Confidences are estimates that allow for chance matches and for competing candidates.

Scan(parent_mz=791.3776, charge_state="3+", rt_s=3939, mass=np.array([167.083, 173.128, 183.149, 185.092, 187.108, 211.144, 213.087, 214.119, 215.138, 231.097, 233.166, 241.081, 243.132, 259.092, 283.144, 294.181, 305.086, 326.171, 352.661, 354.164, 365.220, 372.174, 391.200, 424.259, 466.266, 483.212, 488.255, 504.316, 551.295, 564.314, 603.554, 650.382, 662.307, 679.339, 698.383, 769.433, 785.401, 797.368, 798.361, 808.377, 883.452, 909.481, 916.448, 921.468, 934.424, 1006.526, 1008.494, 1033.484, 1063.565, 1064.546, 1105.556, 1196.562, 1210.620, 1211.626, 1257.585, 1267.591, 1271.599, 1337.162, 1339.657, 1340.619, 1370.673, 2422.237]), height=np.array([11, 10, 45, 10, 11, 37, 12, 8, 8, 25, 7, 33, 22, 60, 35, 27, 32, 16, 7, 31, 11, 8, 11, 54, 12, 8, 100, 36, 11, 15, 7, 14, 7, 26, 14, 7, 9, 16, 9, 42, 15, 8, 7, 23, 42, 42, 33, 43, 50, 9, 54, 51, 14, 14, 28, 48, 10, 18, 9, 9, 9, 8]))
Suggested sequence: (-17.03)-QELESNLHVYAPSLEDAQAFK (90%)
PTMs: cyclisation to pyroglutamate on the N-terminus | Elemental formula: C106H158N26O36 | Calculated mass: 2371.1332 Da | Bond coverage: 15 of 20 | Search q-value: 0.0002 | Organism: Sordaria macrospora
Peak identities: 213.09 = a2, 241.08 = b2, 294.18 = y2, 326.17 = a3, 354.16 = b3, 365.22 = y3, 372.17 = int(ELE), 483.21 = b4, 564.31 = y5, 662.31 = y6-17, 679.34 = y6, 797.37 = b7, 808.38 = y7, 921.47 = y8, 934.42 = b8, 1008.49 = y9, 1033.48 = b9, 1105.56 = y10, 1196.56 = b10, 1267.59 = b11, 1339.66 = y12

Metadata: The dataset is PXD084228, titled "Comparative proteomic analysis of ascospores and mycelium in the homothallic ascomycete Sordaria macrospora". Sample source (organism): Sordaria macrospora. Sample details: genotype: wild type; medium: SWG medium. Protein cleavage by trypsin. Fragmentation by HCD; spectra measured on Q Exactive HF.